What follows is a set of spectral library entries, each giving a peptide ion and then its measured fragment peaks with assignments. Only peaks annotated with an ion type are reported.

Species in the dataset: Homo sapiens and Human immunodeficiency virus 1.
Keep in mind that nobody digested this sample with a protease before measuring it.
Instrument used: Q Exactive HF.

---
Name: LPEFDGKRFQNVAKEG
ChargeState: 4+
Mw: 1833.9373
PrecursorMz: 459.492
x: [183.149,187.071,199.108,200.139,205.082,211.144,227.103,299.208,329.182,333.177,374.171,404.214,489.198,503.282,602.281,852.920,1048.553,1158.636,1216.641,1233.667,1348.696,1477.744,1495.764,1606.796,1624.805,1703.839,1721.859]
intensity: [4,21,21,8,3,3,26,3,2,10,4,15,16,3,4,3,2,5,3,39,9,5,44,21,29,5,100]
ann: ["a2","y2-H2O","internal PE-CO","internal AK","y2","b2","internal PE","internal VAK","internal AKE","y3","internal PEF","y4","internal PEFD","y5","b5","y15-NH3++","y9","y10-H2O","y11-NH3","y11","y12","y13-H2O","y13","y14-H2O","y14","y15-H2O","y15"]
Confidence in the match: confident